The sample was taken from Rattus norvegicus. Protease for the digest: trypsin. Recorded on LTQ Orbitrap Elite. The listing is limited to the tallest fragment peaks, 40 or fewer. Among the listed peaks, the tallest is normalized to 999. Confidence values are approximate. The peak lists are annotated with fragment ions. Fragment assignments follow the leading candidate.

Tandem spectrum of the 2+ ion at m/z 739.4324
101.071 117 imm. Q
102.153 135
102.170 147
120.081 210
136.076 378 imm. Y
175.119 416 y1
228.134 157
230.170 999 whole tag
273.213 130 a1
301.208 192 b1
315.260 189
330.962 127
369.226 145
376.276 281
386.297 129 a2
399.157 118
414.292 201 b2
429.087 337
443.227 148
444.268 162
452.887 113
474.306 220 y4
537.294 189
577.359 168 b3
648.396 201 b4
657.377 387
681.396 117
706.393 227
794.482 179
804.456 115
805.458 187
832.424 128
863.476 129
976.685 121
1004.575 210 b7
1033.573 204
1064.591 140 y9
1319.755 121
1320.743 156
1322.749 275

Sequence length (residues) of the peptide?
11 residues.

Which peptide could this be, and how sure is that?
[TMT6plex]-ALYALQDIVSR (99%)

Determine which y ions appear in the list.
y1, y4 and y9.

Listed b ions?
b1, b2, b3, b4 and b7.

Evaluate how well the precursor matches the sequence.
Referenced to the computed m/z of 739.4324, the error is 0.0 ppm.

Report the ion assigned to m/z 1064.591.
Identity of m/z 1064.591: y9 - the last 9 residues (YALQDIVSR), charge 1+.